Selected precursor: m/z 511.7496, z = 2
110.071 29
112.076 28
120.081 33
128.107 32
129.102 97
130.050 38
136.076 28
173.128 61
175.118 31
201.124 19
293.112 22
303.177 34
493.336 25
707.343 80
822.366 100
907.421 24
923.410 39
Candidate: VTDGAFEQR
Estimated confidence: 0.98
PTMs: none; Molecular formula: C43H67N13O16; Error: +1.7 ppm; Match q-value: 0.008; Measured neutral mass: 1021.485 Da; Order taken from the database: G4-E7
Labelled peaks: [(120.081, "immonium F"), (173.128, "a2"), (175.118, "y1"), (201.124, "b2"), (303.177, "y2"), (707.343, "y6"), (822.366, "y7"), (923.410, "y8")]

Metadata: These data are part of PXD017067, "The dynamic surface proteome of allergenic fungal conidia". The proteins underwent trypsin digestion. Recorded on Q Exactive.